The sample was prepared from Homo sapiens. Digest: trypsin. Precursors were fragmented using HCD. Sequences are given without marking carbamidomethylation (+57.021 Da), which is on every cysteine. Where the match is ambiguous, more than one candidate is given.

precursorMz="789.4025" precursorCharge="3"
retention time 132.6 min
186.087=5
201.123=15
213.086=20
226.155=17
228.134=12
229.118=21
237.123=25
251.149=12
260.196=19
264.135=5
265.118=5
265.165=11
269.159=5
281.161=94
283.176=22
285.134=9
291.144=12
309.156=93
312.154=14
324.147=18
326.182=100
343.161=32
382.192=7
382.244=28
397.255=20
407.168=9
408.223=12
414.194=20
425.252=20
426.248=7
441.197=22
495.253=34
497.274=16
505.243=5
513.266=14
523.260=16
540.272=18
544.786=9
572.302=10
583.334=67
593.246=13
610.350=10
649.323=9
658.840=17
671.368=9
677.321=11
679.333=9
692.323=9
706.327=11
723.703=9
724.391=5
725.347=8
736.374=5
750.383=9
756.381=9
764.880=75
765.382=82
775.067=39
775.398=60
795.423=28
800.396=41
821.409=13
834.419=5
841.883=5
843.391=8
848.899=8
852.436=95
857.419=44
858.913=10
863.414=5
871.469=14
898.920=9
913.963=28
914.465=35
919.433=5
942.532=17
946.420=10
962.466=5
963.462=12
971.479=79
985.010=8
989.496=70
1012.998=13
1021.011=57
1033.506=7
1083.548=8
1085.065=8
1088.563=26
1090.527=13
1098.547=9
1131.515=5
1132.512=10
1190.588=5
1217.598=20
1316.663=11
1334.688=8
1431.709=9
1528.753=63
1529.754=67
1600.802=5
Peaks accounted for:
260.196: y2
397.255: y3
583.334: y4
795.423: y6
852.436: y7
989.496: y8
495.253: y8^2
1088.563: y9
544.786: y9^2
1217.598: y10
1316.663: y11
658.840: y11^2
1431.709: y12
1528.753: y13
764.880: y13^2
800.396: y14^2
857.419: y15^2
913.963: y16^2
971.479: y17^2
1021.011: y18^2
1085.065: y19^2
723.703: y19^3
326.182: b3
425.252: b4
540.272: b5
834.419: y7-H2O
848.899: y15-NH3^2
962.466: y17-H2O^2
309.156: b3-NH3
408.223: b4-NH3
750.383: b7-NH3
821.409: b8-NH3
1033.506: b10-NH3
186.087: internal-NA
201.123: internal-DI-CO
213.086: internal-PD
226.155: internal-PK
228.134: internal-IN
229.118: internal-DI
251.149: internal-HL
312.154: internal-PDV
324.147: internal-WH
343.161: internal-DIN
407.168: internal-HGPD
441.197: internal-PDVE
677.321: internal-PDVEVH
765.382: y13^2 isotope
914.465: y16^2 isotope
1529.754: y13 isotope
Candidate peptides:
1. (carb)-GPKVDINAPDVEVHGPDWHLK - 99%
Modified residues: carbamylation on the N-terminus | Error: +1.8 ppm | Matched intensity: 69% | Protein: Neuroblast differentiation-associated protein AHNAK (AHNAK, Q09666) | Precursor neutral mass: 2365.186 Da | Order taken from the database: G1-P2, P16-D17, L20-K21